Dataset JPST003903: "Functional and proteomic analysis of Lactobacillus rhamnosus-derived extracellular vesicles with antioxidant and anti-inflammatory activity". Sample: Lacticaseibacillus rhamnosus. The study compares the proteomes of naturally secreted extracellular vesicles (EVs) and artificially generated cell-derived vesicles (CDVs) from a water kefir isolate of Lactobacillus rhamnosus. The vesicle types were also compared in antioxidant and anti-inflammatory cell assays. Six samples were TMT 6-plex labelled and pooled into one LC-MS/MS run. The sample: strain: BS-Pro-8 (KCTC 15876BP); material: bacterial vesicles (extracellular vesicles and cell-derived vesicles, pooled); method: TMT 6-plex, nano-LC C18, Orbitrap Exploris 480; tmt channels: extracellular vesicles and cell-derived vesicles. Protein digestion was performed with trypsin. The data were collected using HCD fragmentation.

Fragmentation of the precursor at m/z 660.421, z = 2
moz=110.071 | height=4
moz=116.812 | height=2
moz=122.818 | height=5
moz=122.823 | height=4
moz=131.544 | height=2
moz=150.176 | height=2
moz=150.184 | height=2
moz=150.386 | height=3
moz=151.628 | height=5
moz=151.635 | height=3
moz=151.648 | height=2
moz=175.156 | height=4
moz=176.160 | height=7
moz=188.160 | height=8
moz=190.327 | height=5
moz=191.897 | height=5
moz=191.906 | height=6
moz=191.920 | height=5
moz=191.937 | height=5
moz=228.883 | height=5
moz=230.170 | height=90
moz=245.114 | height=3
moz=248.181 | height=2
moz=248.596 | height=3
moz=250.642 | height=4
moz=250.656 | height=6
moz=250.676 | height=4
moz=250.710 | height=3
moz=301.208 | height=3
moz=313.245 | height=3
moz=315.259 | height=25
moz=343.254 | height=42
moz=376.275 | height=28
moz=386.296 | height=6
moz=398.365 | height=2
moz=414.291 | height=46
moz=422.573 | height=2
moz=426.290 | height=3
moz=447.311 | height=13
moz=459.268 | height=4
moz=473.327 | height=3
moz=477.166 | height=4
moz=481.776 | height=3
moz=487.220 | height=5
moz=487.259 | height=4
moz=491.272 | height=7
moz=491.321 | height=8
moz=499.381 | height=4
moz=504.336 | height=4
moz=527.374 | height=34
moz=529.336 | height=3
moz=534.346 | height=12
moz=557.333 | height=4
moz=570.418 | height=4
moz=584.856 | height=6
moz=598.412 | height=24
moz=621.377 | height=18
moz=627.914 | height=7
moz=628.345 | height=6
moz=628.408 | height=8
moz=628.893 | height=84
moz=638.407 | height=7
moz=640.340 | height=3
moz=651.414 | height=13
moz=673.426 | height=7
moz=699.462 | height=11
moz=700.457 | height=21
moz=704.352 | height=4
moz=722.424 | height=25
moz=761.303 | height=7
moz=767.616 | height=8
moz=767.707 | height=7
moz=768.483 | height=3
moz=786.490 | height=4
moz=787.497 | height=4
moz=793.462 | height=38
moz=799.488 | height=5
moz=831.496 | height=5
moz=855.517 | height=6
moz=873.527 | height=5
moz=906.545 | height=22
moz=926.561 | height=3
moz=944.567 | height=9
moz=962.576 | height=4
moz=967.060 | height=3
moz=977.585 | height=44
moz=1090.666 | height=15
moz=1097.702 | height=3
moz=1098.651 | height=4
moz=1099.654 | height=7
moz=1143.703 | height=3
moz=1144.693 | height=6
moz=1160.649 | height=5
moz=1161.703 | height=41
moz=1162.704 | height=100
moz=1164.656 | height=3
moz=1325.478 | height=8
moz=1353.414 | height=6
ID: (+229.16)-LALATSSAK(+229.16)
P(correct): 99%
Lower-ranked matches: none
Modifications: a TMT 6/10/11-plex tag on the N-terminus and a TMT 6/10/11-plex tag on K9; Formula: C53[13C]8H108N12[15N]2O17; Theoretical neutral mass: 1318.8226 Da; Explained intensity: 48%; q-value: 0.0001; Precursor neutral mass: 1318.827 Da; Order taken from the database: none
Fragment assignments: y1 376.275, y2 447.311, y3 534.346, y4 621.377, y5 722.424, y6 793.462, y7 906.545, y8 977.585, b1 343.254, b2 414.291, b3 527.374, b4 598.412, b5 699.462, b6 786.490, b7 873.527, b8 944.567, b6-H2O 768.483, b7-H2O 855.517, a1 315.259, a2 386.296, a3 499.381, a4 570.418, precursor-H2O++ 651.414, tag ion 230.170